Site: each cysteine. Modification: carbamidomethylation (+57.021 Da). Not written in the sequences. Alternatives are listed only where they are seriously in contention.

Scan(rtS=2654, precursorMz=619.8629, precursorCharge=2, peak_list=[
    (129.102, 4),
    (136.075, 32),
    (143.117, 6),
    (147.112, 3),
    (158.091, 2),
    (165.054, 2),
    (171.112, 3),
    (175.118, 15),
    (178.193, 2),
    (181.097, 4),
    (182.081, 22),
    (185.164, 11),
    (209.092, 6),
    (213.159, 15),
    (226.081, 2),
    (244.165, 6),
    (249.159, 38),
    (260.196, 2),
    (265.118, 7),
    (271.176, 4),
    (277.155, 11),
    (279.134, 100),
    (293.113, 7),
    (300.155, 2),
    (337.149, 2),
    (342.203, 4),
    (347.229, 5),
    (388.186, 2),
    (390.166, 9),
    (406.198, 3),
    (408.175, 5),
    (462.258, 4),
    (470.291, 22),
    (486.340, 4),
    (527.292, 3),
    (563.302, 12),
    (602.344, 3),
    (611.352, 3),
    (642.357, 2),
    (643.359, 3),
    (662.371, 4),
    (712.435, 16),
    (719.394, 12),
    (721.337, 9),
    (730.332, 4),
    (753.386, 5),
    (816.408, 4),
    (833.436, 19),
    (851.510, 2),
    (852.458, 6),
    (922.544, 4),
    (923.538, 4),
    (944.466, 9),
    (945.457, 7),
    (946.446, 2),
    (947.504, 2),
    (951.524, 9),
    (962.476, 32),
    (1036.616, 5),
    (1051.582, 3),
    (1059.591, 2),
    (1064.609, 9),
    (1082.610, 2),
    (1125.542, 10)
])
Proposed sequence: GLEARPEVVLR
Estimated probability: 99%
PTMs: none; Matched intensity: 22%; Cleavages seen: 7 of 10; From protein: Cadherin-3 (CDH3, P22223); Protein positions: 721-731; Residues whose order the peaks leave open: G1-L2, A4-R5, P6-E7
Explained peaks:
470.29 y8(2+)
712.44 y6
175.12 y1
1064.61 b10
951.52 b9
852.46 b8
143.12 a2
1036.62 a10
753.39 b7
486.34 y4
271.18 y2-NH3
922.54 y8-NH3
527.29 b5
171.11 b2
611.35 prec-NH3(2+)
1051.58 y9-NH3
851.51 y7-NH3
300.16 b3
158.09 y1-NH3

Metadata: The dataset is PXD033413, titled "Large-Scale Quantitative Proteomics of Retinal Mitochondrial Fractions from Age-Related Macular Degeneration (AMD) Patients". Sample organism: Homo sapiens. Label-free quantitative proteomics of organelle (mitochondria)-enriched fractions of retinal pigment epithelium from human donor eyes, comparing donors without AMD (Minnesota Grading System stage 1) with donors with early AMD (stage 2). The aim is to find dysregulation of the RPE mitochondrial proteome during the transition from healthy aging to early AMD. Experimental condition: material: retinal pigment epithelium, organelle-enriched fraction; clinical group: no AMD (Minnesota Grading System stage 1). Peptides were generated by digestion with trypsin. The mass spectrometer was Orbitrap Fusion Lumos.